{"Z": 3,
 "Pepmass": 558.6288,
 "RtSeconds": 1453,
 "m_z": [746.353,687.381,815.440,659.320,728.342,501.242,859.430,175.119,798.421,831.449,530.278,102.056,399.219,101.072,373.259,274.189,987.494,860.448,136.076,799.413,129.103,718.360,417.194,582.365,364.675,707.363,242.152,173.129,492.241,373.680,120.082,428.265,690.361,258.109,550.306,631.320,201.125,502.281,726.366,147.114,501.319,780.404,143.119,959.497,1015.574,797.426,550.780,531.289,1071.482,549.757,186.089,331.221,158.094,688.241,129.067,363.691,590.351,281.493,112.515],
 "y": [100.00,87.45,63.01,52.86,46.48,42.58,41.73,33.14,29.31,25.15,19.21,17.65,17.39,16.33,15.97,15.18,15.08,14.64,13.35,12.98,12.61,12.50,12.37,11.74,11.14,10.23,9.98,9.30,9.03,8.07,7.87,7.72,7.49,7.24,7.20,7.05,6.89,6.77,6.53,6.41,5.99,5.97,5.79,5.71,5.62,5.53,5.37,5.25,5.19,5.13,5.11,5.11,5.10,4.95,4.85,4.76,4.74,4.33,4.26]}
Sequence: REMLESLQEGQVVR, probability 99%
Monoisotopic mass: 1672.8567 Da
Mass error: +4.7 ppm
Explained intensity: 71%
Bonds covered: 10 of 13
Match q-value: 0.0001
Explained peaks:
  101.072 imm Q
  102.056 imm E
  158.094 y1-NH3
  173.129 int(SL-CO)
  175.119 y1
  186.089 int(GQ)
  201.125 int(SL)
  242.152 int(LQ)
  258.109 int(QE)
  274.189 y2
  364.675 b6-H2O^2
  373.259 y3
  373.680 b6^2
  399.219 y7-H2O^2
  417.194 b3
  501.319 y4
  502.281 a4
  530.278 b4
  659.320 b5
  687.381 y6
  718.360 a6
  728.342 b6-H2O
  746.353 b6
  797.426 y7-H2O
  798.421 y7-NH3
  815.440 y7
  859.430 b7
  959.497 a8
  987.494 b8

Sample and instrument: The origin of the sample is Desulfofundulus sp. TPOSR. Sample conditions: strain: TPOSR (DSM 110707); genome: GCF_011393055.1; material: cells; treatment: lactate (20 mM) as electron donor; time: mid-exponential phase. Proteins were subjected to digestion with trypsin. Fragment spectra were generated by HCD and measured on Orbitrap Exploris 480.